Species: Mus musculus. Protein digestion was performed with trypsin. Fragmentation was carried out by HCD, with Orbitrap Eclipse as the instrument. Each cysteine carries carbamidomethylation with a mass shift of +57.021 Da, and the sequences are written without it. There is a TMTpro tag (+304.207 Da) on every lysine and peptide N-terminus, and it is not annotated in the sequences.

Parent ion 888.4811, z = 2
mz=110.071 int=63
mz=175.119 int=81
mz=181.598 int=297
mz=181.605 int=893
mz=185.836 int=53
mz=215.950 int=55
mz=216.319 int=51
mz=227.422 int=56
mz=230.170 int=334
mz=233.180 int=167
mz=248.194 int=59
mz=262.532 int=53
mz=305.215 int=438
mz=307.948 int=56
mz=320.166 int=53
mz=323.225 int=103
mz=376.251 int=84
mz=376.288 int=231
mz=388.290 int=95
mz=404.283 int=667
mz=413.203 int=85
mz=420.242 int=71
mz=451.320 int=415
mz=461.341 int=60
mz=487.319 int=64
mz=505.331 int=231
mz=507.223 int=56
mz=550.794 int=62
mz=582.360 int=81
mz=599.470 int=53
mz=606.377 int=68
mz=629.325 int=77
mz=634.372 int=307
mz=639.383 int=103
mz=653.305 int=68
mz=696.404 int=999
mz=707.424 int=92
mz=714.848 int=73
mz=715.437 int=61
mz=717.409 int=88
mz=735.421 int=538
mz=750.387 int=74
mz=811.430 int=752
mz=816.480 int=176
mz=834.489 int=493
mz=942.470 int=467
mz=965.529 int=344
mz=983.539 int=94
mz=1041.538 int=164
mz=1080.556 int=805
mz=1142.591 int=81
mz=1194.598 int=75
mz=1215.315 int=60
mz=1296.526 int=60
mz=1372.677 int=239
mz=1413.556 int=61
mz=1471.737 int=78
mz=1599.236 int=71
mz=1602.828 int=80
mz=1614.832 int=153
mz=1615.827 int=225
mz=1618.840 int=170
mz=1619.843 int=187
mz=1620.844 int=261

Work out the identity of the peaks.
y1 (451.320) | y2 (582.360) | y3 (639.383) | y4 (696.404) | y5 (811.430) | y6 (942.470) | y7 (1041.538) | y8 (1142.591) | y10 (1372.677) | b1 (404.283) | b2 (505.331) | b3 (634.372) | b4 (735.421) | b5 (834.489) | b6 (965.529) | b7 (1080.556) | b9 (1194.598) | b2-H2O (487.319) | b4-H2O (717.409) | b5-H2O (816.480) | a1 (376.288) | a3 (606.377) | a4 (707.424) | whole tag (305.215)

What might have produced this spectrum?
#1 VTETVMN[+0.9840]GGMK 99%

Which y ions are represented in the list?
y1, y2, y3, y4, y5, y6, y7, y8 and y10.